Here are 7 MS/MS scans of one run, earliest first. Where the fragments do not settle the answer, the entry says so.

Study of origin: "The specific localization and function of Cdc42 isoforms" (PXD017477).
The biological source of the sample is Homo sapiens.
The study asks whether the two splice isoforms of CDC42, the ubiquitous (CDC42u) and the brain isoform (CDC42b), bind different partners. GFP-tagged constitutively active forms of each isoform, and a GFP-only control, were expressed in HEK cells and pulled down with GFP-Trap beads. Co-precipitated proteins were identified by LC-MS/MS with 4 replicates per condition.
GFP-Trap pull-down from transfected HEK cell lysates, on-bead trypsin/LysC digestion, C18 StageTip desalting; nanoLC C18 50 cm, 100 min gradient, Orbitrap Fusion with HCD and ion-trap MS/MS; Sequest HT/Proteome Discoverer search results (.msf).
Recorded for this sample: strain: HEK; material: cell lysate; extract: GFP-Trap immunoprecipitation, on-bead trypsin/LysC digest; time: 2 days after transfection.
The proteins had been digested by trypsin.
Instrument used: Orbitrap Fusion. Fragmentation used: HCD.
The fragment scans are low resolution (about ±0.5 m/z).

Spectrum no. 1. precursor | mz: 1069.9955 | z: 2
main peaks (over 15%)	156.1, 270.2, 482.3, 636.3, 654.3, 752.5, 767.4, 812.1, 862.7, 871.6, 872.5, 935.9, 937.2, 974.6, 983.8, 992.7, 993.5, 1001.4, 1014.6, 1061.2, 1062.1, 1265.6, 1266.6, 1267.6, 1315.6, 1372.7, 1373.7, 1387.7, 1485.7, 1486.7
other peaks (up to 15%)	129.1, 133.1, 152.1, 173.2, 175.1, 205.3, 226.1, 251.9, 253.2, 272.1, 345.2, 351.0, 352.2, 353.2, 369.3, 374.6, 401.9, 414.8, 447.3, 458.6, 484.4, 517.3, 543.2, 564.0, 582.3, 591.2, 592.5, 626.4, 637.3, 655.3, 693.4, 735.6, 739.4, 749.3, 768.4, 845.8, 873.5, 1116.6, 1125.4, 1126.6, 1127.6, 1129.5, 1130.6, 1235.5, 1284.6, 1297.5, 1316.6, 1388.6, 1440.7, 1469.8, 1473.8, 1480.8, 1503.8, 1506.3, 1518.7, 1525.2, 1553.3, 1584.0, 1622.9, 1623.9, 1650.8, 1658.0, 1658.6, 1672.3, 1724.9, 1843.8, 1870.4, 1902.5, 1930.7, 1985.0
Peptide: ATAGDTHLGGEDFDNRLVNH
Match probability: 99%
Lower-ranked matches: none close
Backbone bonds with an ion: 13 of 19
Assignments: 156.1 (y(1)), 173.2 (b(2)), 226.1 (b(3)-H2O), 253.2 (y(2)-NH3), 270.2 (y(2)), 352.2 (y(3)-NH3), 369.3 (y(3)), 482.3 (y(4)), 517.3 (b(6)), 626.4 (a(7)), 636.3 (b(7)-H2O), 654.3 (b(7)), 739.4 (a(8)), 749.3 (b(8)-H2O), 752.5 (y(6)), 767.4 (b(8)), 768.4 (b(8) isotope), 812.1 (y(14)(2+)), 862.7 (y(15)(2+)), 992.7 (b(19)(2+)), 1014.6 (y(8)), 1061.2 (precursor-H2O(2+)), 1125.4 (b(12)), 1126.6 (b(12) isotope), 1129.5 (y(9)), 1130.6 (y(9) isotope), 1315.6 (y(11)), 1316.6 (y(11) isotope), 1372.7 (y(12)), 1373.7 (y(12) isotope), 1387.7 (b(14)), 1388.6 (b(14) isotope), 1485.7 (y(13)), 1486.7 (y(13) isotope), 1622.9 (y(14)), 1623.9 (y(14) isotope)

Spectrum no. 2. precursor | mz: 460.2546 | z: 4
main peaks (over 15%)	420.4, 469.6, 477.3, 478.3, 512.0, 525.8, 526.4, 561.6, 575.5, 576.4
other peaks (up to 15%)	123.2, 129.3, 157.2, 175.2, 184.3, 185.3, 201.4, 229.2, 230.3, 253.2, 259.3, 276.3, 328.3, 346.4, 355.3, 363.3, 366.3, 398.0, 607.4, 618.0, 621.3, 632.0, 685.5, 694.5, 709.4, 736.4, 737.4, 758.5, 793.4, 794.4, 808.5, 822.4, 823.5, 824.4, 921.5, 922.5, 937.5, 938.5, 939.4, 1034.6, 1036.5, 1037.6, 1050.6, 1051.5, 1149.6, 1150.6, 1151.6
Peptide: LDKSQIHDIVLVGGSTR
Match probability: 70%
Lower-ranked matches: M(+15.99)D(-18.01)KAKIHDIVLVGGSTR, 15%; something unlisted, 15%
Assignments (first sequence): 157.2 (y(1)-H2O), 175.2 (y(1)), 229.2 (b(2)), 259.3 (y(2)-NH3), 276.3 (y(2)), 363.3 (y(3)), 420.4 (y(4)), 469.6 (b(8)(2+)), 477.3 (y(5)), 478.3 (y(5) isotope), 525.8 (b(9)(2+)), 575.5 (b(10)(2+)), 576.4 (y(6)), 632.0 (b(11)(2+)), 685.5 (b(6)), 822.4 (b(7)), 823.5 (b(7) isotope), 937.5 (b(8)), 938.5 (b(8) isotope), 1050.6 (b(9)), 1051.5 (b(9) isotope), 1149.6 (b(10)), 1150.6 (b(10) isotope)

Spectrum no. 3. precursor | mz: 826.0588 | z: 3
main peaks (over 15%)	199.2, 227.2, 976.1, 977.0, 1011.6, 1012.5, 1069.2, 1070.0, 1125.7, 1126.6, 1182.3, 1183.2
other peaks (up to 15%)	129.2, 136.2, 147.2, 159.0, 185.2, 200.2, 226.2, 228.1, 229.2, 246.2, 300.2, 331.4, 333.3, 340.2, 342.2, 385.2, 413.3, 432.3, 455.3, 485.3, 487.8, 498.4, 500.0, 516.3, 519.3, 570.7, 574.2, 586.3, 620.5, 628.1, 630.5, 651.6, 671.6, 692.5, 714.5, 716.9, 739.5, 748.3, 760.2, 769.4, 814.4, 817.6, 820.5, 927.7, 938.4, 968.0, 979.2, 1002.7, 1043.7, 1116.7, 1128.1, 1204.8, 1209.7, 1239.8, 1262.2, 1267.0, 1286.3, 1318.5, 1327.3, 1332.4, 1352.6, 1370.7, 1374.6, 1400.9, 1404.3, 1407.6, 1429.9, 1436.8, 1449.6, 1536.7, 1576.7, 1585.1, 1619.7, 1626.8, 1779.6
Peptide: ILLDAPCS[-18.0106]GM[+15.9949]GQRPNMACTWSVK
Match probability: 25%
Lower-ranked matches: ILLDAPCS[-18.0106]GMGQRPNM[+15.9949]ACTWSVK, 10%; something unlisted, 65%
Assignments (first sequence): 129.2 (y(1)-H2O), 147.2 (y(1)), 159.0 (imm(W)), 199.2 (a(2)), 227.2 (b(2)), 246.2 (y(2)), 333.3 (y(3)), 340.2 (b(3)), 455.3 (b(4)), 498.4 (a(5)), 519.3 (y(4)), 620.5 (y(5)), 739.5 (y(13)(2+)), 927.7 (y(17)(2+)), 976.1 (y(18)(2+)), 1002.7 (y(19)-H2O(2+)), 1011.6 (y(19)(2+)), 1069.2 (y(20)(2+)), 1125.7 (y(21)(2+)), 1182.3 (y(22)(2+))

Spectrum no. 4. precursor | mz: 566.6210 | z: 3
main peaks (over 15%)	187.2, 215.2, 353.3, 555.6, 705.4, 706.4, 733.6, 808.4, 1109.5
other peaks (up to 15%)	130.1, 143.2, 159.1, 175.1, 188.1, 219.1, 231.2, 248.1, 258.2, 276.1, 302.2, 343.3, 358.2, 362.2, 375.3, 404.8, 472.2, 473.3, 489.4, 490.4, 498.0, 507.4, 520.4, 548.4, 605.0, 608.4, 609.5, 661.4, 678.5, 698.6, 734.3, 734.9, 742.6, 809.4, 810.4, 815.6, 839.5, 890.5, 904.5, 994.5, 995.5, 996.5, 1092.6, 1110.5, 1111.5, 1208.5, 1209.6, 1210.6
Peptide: TIQFVDWCPTGFKVG
Match probability: 90%
Lower-ranked matches: none close
Assignments: 159.1 (imm(W)), 175.1 (y(2)), 187.2 (a(2)), 215.2 (b(2)), 343.3 (b(3)), 353.3 (y(7)(2+)), 404.8 (y(8)(2+)), 472.2 (b(4)-H2O), 498.0 (y(9)(2+)), 507.4 (y(5)), 555.6 (y(10)(2+)), 605.0 (y(11)(2+)), 608.4 (y(6)), 678.5 (y(12)(2+)), 698.6 (b(12)(2+)), 705.4 (y(7)), 706.4 (y(7) isotope), 733.6 (y(13)-H2O(2+)), 742.6 (y(13)(2+)), 808.4 (y(8)), 809.4 (y(8) isotope), 890.5 (b(7)), 994.5 (y(9)), 995.5 (y(9) isotope), 1109.5 (y(10)), 1110.5 (y(10) isotope), 1208.5 (y(11)), 1209.6 (y(11) isotope)

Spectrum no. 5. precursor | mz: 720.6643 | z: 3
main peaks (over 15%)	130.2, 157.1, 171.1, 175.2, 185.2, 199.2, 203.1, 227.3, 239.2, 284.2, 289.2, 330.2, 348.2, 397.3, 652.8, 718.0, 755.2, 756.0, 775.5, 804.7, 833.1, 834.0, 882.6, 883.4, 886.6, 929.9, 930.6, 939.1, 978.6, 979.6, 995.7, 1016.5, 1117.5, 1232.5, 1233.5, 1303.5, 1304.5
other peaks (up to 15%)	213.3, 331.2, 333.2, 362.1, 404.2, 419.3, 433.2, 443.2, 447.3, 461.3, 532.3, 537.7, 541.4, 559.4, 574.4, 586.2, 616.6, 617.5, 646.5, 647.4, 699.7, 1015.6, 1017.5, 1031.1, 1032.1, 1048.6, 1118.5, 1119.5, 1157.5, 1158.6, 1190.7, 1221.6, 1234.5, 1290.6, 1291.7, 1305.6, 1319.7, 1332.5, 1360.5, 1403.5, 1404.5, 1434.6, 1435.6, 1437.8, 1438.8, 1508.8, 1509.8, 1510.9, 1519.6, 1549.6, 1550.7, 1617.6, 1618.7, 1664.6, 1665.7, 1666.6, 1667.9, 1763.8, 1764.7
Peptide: VAILVDD[-18.0106]M[+15.9949]ADTCGTICHAADK
Match probability: 30%
Lower-ranked matches: something unlisted, 70%
Assignments: 171.1 (b(2)), 199.2 (b(4)(2+)), 203.1 (y(4)(2+)), 284.2 (b(3)), 333.2 (y(3)), 397.3 (b(4)), 404.2 (y(4)), 541.4 (y(5)), 718.0 (y(14)-H2O(2+)), 775.5 (y(15)(2+)), 833.1 (y(16)(2+)), 882.6 (y(17)(2+)), 939.1 (y(18)(2+)), 995.7 (y(19)(2+)), 1031.1 (y(20)(2+)), 1403.5 (b(14)), 1434.6 (y(14)-H2O), 1435.6 (y(14)-NH3), 1549.6 (y(15)), 1550.7 (y(15) isotope), 1664.6 (y(16)), 1665.7 (y(16) isotope), 1763.8 (y(17)), 1764.7 (y(17) isotope)

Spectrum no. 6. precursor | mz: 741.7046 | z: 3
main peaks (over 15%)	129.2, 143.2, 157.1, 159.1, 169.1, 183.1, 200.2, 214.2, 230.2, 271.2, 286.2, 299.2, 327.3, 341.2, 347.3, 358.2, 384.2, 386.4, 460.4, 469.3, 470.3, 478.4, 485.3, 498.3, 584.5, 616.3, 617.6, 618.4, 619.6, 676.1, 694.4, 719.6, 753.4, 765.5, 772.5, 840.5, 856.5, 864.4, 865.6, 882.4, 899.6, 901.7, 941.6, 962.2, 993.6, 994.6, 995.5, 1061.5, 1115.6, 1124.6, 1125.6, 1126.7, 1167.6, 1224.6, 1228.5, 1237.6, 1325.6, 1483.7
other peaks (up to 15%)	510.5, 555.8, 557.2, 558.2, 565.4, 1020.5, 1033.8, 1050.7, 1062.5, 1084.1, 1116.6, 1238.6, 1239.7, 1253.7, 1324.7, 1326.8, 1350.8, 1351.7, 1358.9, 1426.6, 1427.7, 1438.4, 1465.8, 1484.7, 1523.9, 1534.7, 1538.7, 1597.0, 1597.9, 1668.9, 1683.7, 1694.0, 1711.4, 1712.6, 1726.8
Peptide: GPAIGIDLGTTYSCVGVFQHGK at M+3
Match probability: 90%
Lower-ranked matches: DGKTLNDELEIIEGMKFDR, 5%
Protein match: Heat shock-related 70 kDa protein 2 (HSPA2, P54652)
Assignments (first sequence): 129.2 (y(1)-H2O), 341.2 (y(3)), 358.2 (y(6)(2+)), 469.3 (y(4)), 616.3 (y(5)), 753.4 (b(16)(2+)), 772.5 (y(7)), 856.5 (y(16)(2+)), 941.6 (y(18)(2+)), 1033.8 (y(20)(2+)), 1061.5 (y(10)), 1062.5 (y(10) isotope), 1224.6 (y(11)), 1228.5 (b(13)-H2O), 1325.6 (y(12)), 1326.8 (y(12) isotope), 1426.6 (y(13)), 1427.7 (y(13) isotope), 1465.8 (y(14)-H2O), 1483.7 (y(14)), 1484.7 (y(14) isotope)

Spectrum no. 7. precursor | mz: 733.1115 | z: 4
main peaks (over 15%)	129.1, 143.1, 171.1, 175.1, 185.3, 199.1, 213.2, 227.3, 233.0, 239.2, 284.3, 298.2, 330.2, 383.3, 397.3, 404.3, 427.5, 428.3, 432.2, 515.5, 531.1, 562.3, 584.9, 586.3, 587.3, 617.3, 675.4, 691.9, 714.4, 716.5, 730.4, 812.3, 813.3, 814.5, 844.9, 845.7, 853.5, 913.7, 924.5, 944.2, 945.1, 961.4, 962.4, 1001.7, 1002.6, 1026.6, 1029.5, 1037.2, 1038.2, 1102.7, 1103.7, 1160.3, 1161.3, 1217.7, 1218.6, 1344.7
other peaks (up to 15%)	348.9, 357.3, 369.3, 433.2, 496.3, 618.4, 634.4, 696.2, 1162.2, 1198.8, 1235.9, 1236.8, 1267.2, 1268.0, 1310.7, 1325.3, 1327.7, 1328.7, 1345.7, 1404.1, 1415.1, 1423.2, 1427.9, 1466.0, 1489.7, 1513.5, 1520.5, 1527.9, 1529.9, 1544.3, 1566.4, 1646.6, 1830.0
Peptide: VAILVDD[-18.0106]M[+15.9949]ADTCGTICHAADKLLSAGATR
Match probability: 20%
Lower-ranked matches: VAILVD[-18.0106]DM[+15.9949]ADTCGTICHAADKLLSAGATR, 15%; something unlisted, 65%
Assignments (first sequence): 143.1 (a(2)), 171.1 (b(2)), 175.1 (y(1)), 284.3 (b(3)), 369.3 (a(4)), 397.3 (b(4)), 404.3 (y(4)), 496.3 (b(5)), 562.3 (y(6)), 675.4 (y(7)), 812.3 (y(24)(3+)), 944.2 (y(28)(3+)), 1102.7 (y(11)), 1103.7 (y(11) isotope), 1160.3 (y(23)(2+)), 1217.7 (y(24)(2+)), 1267.2 (y(25)(2+)), 1310.7 (y(13)), 1327.7 (b(27)(2+))